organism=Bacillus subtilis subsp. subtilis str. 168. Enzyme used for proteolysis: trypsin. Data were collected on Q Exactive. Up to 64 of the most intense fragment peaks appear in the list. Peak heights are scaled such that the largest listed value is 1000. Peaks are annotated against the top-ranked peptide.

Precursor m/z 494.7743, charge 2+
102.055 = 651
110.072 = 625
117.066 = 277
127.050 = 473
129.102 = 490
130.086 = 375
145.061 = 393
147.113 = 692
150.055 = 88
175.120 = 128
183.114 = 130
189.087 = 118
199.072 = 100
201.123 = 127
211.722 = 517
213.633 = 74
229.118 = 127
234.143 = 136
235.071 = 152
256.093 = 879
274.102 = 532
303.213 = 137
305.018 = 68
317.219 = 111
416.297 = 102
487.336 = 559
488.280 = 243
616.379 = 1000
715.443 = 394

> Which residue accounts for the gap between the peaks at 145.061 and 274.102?
The peaks are 129.041 apart, matching glutamate (E) with residue mass 129.043.

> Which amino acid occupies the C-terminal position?
Lysine (K).

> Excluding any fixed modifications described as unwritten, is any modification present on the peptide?
No, there is none to report.

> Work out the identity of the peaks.
y1 at 147.113, y2 at 303.213, y3 at 416.297, y4 at 487.336, y5 at 616.379, y6 at 715.443, b2 at 145.061, b3 at 274.102, y1-18 at 129.102, y1-17 at 130.086, b2-18 at 127.050, b3-18 at 256.093, a2 at 117.066, int. EV-28 at 201.123, int. EV at 229.118, immonium E at 102.055

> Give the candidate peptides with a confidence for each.
GSEVEALRK
Conf.: 0.99